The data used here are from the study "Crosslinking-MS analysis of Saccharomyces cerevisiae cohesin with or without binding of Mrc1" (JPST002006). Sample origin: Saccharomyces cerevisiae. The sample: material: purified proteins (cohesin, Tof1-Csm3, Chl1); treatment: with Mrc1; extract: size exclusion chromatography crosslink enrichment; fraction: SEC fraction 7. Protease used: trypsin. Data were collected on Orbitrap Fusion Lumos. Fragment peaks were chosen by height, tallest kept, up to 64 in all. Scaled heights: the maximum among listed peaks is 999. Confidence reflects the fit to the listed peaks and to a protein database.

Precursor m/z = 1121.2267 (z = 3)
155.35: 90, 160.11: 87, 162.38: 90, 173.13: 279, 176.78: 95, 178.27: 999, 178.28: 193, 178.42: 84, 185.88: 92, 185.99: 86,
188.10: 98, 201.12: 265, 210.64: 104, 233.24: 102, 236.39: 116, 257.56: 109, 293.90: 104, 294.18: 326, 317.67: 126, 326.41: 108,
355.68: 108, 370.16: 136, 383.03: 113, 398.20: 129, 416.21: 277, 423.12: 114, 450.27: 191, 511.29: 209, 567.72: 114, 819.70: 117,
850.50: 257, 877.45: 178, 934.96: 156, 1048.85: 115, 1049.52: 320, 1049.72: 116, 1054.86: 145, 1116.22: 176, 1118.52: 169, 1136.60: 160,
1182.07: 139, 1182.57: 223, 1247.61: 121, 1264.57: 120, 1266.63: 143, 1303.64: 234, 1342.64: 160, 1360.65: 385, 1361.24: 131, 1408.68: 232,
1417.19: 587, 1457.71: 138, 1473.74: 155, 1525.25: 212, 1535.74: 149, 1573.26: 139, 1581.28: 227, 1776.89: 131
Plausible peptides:
1. TVNTIIDLEKRPEDEDEVENGDTSLVGVFK	0.90
Modifications: none
Theoretical neutral mass: 3360.6573 Da
Bonds covered: 11 of 29
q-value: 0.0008
Protein match: Mediator of replication checkpoint protein 1 (MRC1, P25588)
Residues: 974-1003
Species: Saccharomyces cerevisiae
Measured neutral mass: 3360.658 Da
Fragment matches:
155.35: 90 <unassigned>, 160.11: 87 <unassigned>, 162.38: 90 <unassigned>, 173.13: 279 <a2>, 176.78: 95 <unassigned>, 178.27: 999 <unassigned>, 178.28: 193 <unassigned>, 178.42: 84 <unassigned>, 185.88: 92 <unassigned>, 185.99: 86 <unassigned>,
188.10: 98 <unassigned>, 201.12: 265 <b2>, 210.64: 104 <unassigned>, 233.24: 102 <unassigned>, 236.39: 116 <unassigned>, 257.56: 109 <unassigned>, 293.90: 104 <unassigned>, 294.18: 326 <y2>, 317.67: 126 <unassigned>, 326.41: 108 <unassigned>,
355.68: 108 <unassigned>, 370.16: 136 <unassigned>, 383.03: 113 <unassigned>, 398.20: 129 <b4-H2O>, 416.21: 277 <b4>, 423.12: 114 <unassigned>, 450.27: 191 <y4>, 511.29: 209 <b5-H2O>, 567.72: 114 <unassigned>, 819.70: 117 <unassigned>,
850.50: 257 <y8>, 877.45: 178 <b15++>, 934.96: 156 <b16++>, 1048.85: 115 <unassigned>, 1049.52: 320 <unassigned>, 1049.72: 116 <unassigned>, 1054.86: 145 <unassigned>, 1116.22: 176 <unassigned>, 1118.52: 169 <unassigned>, 1136.60: 160 <y11>,
1182.07: 139 <y21++>, 1182.57: 223 <y21++ isotope>, 1247.61: 121 <unassigned>, 1264.57: 120 <unassigned>, 1266.63: 143 <unassigned>, 1303.64: 234 <unassigned>, 1342.64: 160 <unassigned>, 1360.65: 385 <y24++>, 1361.24: 131 <unassigned>, 1408.68: 232 <y25-NH3++>,
1417.19: 587 <y25++>, 1457.71: 138 <unassigned>, 1473.74: 155 <y26++>, 1525.25: 212 <unassigned>, 1535.74: 149 <unassigned>, 1573.26: 139 <unassigned>, 1581.28: 227 <y28++>, 1776.89: 131 <unassigned>